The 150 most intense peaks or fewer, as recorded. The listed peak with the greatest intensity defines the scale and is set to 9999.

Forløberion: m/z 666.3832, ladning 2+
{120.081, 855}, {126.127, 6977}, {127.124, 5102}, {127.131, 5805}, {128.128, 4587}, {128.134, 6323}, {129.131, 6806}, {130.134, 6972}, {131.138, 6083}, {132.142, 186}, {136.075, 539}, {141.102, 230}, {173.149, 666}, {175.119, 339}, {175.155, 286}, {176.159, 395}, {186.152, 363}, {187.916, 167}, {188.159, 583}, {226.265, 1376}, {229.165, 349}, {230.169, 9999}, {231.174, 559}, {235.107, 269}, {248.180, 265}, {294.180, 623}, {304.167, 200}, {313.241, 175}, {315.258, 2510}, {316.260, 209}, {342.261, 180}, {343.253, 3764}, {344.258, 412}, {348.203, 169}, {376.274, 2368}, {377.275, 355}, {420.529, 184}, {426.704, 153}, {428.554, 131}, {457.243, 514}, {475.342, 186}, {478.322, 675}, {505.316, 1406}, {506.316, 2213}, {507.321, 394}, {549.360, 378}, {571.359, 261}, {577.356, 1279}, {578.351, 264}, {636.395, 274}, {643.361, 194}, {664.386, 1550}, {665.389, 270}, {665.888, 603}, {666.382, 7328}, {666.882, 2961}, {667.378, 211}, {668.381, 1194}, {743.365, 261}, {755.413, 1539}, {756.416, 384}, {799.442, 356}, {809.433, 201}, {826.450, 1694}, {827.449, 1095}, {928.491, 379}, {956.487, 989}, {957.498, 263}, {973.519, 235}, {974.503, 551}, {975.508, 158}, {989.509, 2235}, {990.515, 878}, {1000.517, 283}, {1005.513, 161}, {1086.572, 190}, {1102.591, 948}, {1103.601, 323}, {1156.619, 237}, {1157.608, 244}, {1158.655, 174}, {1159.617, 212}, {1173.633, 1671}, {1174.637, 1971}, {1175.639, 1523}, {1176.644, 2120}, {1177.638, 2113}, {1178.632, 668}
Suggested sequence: [+229.1629]-LYASYEK[+229.1629] (0.99)
Modified residues: a TMT 6/10/11-plex tag on the N-terminus and a TMT 6/10/11-plex tag on K7; Molecular formula: C57[13C]8H100N10[15N]2O17; Monoisotopic mass: 1330.7538 Da; Precursor mass error: -1.5 ppm; Explained intensity: 80%; Cleavages seen: 6 of 6; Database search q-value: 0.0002
Peaks accounted for:
y1: 376.274
y2: 505.316
y3: 668.381
y4: 755.413
y5: 826.450
y6: 989.509
b1: 343.253
b2: 506.316
b3: 577.356
b4: 664.386
b6: 956.487
b5-H2O: 809.433
a1: 315.258
a2: 478.322
a3: 549.360
a6: 928.491
parent 2+: 666.382
int(YA): 235.107
imm. Y: 136.075
intact tag: 230.169
reporter: 126.127
reporter: 127.124
reporter: 127.131
reporter: 128.128
reporter: 128.134
reporter: 129.131
reporter: 130.134
reporter: 131.138
reporter iso1: 132.142
intact tag iso1: 231.174
a1 iso1: 316.260
b1 iso1: 344.258
y1 iso1: 377.275
b2 iso1: 507.321
b4 iso1: 665.389
parent 2+ iso1: 666.882
parent 2+ iso2: 667.378
y4 iso1: 756.416
y5 iso1: 827.449
b6 iso1: 957.498
y6 iso1: 990.515

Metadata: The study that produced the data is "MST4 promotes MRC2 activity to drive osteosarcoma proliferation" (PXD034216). Derived from Homo sapiens. Recorded for this sample: strain: SaOS-2; material: osteosarcoma cells; tmt mix: MST4 overexpression and empty vector control, three replicates each. Digestion protease: trypsin. MS2 spectra: HCD, acquired on Orbitrap Fusion.